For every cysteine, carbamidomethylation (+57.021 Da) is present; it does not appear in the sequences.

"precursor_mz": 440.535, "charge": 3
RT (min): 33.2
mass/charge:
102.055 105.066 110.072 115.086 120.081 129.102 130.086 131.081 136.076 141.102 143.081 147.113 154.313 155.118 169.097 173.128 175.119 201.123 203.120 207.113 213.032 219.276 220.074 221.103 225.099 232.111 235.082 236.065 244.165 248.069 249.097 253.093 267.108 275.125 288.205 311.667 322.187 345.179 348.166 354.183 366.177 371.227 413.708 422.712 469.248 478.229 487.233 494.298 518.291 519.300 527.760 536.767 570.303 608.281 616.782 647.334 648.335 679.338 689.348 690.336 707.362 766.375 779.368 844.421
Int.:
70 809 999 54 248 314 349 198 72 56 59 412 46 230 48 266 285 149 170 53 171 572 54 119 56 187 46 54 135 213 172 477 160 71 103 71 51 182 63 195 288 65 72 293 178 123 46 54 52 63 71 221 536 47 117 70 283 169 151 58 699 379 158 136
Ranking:
  SCVEHHTFFR	secure
Formula: C58H82N18O16S; Monoisotopic mass: 1318.5877 Da; Matched intensity: 47%; Backbone bonds with an ion: 9 of 9; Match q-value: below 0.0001; Measured neutral mass: 1318.583 Da; Order taken from the database: none
Labelled peaks: y1 175.12; y2 322.19; y3 469.25; y4 570.30; y5 707.36; y5++ 354.18; y6 844.42; y6++ 422.71; y7++ 487.23; y8++ 536.77; y9++ 616.78; b2 248.07; y5-H2O 689.35; y5-NH3 690.34; y5-H2O++ 345.18; y6-H2O++ 413.71; y7-H2O++ 478.23; y8-H2O++ 527.76; a2 220.07; int(EH-H2O) 249.10; int(EH) 267.11; int(HH) 275.13; int(VEH-H2O) 348.17; int(VEH) 366.18; immonium E 102.06; immonium H 110.07; immonium F 120.08

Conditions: This sample is of Drosophila melanogaster origin. Sample details: material: flight muscle. Digestion was done with trypsin. Precursors were fragmented using HCD; instrument: Q Exactive HF.